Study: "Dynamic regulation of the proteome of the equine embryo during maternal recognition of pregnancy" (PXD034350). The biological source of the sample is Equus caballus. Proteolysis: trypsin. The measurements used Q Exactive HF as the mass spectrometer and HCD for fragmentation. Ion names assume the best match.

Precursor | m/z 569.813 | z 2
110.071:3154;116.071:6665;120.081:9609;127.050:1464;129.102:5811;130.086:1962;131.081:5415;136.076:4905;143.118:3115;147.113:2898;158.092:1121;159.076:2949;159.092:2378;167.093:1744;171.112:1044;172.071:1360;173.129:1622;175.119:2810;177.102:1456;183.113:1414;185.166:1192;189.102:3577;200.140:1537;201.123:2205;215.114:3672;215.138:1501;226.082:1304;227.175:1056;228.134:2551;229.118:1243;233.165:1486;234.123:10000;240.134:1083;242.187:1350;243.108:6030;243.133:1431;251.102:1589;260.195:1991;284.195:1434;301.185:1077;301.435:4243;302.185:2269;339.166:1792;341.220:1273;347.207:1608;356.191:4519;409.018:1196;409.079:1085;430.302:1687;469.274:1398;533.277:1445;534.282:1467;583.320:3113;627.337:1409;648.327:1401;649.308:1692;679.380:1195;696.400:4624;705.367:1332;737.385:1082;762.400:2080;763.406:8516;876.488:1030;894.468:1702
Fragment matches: y1 at 116.071; b2 at 243.108; b6 at 696.400; b3 at 356.191; a2 at 215.114; b5 at 583.320; b3-NH3 at 339.166; b4 at 469.274; b1 at 172.071; b2-NH3 at 226.082; int. LLN at 341.220; b6-NH3 at 679.380
Likeliest peptide: (cam)-NALLNLVGGNP
Reliability: 0.90
Bond coverage: 7 of 10
Protein: Annexin (LOC100052045, A0A5F5PWB7)
Residues: 260-270
Organism: Equus caballus
Residues whose order the peaks leave open: V7-N10